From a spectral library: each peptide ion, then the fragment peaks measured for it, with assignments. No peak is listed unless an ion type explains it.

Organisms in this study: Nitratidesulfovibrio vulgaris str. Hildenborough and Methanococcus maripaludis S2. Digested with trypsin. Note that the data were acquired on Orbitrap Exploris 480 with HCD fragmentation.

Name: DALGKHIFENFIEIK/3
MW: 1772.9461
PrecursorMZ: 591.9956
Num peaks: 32
110.071 112 imm. H
120.081 533 imm. F
129.102 595 y1-18
130.086 222 y1-17
147.113 509 y1
159.077 999 a2
186.124 126 internal GK
187.072 526 b2
251.152 92 internal HI
260.197 566 y2
300.156 82 b3
371.230 152 y3-18
389.240 207 y3
391.161 82 internal FEN
436.267 192 internal LGKH
502.325 258 y4
529.971 168 y13(3+)
563.289 189 b10(2+)
586.319 130 p-17(3+)
604.321 577 b6-18
622.332 256 b6
636.824 262 b11(2+)
645.351 442 y10(2+)
649.393 205 y5
729.395 120 y12-17(2+)
735.418 194 b7
737.908 678 y12(2+)
763.439 349 y6
794.450 702 y13(2+)
892.479 404 y7
1039.549 627 y8
1152.637 247 y9
Posterior probability: 90%

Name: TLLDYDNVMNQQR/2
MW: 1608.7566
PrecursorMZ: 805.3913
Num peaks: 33
101.071 52 imm. Q
136.076 233 imm. Y
175.120 132 y1
187.145 999 a2
201.124 43 internal LD-28
215.140 857 b2
229.119 77 internal LD
251.104 39 internal DY-28
279.099 38 internal DY
303.179 101 y2
328.225 84 b3
342.206 43 internal LLD
425.245 28 b4-18
431.238 118 y3
443.252 147 b4
507.208 59 internal LDYD
528.256 53 y4-17
545.282 322 y4
659.294 79 y5-17
676.322 803 y5
721.345 38 b6
775.392 244 y6
872.415 42 y7-17
889.436 482 y7
934.451 41 b8
987.439 60 y8-17
1004.464 613 y8
1150.493 45 y9-17
1167.527 523 y9
1265.533 85 y10-17
1282.554 772 y10
1378.617 53 y11-17
1395.640 431 y11
Posterior probability: 99%

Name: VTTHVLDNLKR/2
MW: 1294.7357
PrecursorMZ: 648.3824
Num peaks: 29
110.072 331 imm. H
173.129 526 a2
175.120 308 y1
183.113 79 b2-18
200.140 221 internal NL-28
201.124 290 b2
228.135 78 internal NL
237.135 65 internal HV
239.115 136 internal TH
303.216 57 y2
338.184 79 internal THV
411.237 180 a4
421.221 63 b4-18
439.232 347 b4
497.796 637 y8(2+)
510.306 125 a5
530.343 251 y4
538.299 274 b5
539.808 50 y9-17(2+)
548.323 554 y9(2+)
598.843 341 y10(2+)
639.373 235 p-18(2+)
645.369 250 y5
651.387 65 b6
758.455 999 y6
766.420 73 b7
857.526 756 y7
880.458 54 b8
994.583 267 y8
Posterior probability: 99%